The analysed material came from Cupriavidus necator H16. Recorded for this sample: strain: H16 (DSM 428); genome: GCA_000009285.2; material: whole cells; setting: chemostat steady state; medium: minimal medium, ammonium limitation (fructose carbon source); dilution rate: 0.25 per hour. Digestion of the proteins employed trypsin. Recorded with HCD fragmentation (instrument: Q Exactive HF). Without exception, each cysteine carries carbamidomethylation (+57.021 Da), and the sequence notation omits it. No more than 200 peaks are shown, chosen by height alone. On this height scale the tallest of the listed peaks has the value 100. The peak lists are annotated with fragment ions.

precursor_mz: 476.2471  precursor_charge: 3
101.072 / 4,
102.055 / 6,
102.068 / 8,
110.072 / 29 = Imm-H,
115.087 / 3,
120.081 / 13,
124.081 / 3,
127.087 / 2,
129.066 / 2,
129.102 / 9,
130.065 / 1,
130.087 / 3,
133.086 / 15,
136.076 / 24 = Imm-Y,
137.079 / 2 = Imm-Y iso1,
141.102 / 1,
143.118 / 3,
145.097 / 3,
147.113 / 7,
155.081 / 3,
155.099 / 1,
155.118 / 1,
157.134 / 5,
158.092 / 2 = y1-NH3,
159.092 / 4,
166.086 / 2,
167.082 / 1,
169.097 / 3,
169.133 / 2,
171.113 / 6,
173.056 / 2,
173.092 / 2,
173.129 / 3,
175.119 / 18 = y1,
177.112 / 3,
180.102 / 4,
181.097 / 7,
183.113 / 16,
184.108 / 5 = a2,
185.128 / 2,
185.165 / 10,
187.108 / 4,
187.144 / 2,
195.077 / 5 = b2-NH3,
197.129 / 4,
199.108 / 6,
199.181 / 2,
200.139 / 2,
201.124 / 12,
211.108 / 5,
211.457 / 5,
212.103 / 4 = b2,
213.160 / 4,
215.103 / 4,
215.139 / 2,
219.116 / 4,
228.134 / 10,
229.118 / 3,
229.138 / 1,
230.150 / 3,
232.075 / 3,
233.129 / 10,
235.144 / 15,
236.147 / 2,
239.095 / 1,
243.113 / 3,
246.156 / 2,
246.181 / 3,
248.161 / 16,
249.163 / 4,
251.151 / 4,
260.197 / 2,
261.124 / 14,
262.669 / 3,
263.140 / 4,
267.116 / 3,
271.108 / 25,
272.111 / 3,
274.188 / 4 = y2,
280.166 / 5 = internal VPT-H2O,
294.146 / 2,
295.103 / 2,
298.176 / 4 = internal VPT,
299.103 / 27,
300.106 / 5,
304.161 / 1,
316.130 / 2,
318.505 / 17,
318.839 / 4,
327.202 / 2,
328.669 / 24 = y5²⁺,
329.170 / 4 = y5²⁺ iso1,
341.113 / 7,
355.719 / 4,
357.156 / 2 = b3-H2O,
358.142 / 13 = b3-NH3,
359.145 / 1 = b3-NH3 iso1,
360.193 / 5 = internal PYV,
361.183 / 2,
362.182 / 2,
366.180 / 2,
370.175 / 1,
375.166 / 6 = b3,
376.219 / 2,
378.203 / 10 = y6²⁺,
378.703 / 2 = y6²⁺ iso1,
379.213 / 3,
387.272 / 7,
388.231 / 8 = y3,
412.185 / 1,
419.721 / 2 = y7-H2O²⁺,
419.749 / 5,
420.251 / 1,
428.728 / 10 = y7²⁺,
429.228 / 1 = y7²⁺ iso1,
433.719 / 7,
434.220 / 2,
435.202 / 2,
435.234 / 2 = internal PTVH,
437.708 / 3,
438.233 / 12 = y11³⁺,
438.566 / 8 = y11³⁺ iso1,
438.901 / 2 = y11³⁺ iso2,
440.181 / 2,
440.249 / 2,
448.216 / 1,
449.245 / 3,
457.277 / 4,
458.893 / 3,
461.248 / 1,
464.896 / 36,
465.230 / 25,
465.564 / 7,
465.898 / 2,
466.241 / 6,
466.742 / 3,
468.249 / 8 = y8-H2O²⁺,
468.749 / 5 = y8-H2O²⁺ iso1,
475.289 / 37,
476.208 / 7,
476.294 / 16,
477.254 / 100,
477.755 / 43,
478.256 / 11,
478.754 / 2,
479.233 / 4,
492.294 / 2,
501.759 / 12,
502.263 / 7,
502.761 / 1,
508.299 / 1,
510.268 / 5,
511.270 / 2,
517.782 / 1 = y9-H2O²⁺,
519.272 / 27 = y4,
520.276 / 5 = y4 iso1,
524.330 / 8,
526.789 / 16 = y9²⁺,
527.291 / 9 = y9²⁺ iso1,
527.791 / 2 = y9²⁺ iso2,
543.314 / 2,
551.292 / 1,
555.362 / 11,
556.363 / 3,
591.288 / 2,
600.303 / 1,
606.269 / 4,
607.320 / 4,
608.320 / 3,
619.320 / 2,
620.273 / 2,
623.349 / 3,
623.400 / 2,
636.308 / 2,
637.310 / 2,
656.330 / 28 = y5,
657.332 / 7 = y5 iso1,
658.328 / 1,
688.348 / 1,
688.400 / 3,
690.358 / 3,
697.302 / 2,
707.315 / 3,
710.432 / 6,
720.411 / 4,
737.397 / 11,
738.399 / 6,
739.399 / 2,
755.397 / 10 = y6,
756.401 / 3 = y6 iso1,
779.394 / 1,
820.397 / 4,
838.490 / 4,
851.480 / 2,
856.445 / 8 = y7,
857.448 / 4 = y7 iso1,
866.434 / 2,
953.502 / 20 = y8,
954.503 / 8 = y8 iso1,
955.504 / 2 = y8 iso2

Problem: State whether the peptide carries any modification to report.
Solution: Nope.

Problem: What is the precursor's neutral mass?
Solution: That works out to 1425.719 Da: (m/z − 1.00728) × 3.

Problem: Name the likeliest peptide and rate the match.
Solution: NPYVPTVHMNVR (0.99)
Further peaks fit a co-eluting peptide: EVELHLTGNMER, 3+, precursor 476.57. Ions: b2 229.12, y2 304.16, y3 435.20, y5 606.27, y6 707.32, y7 820.40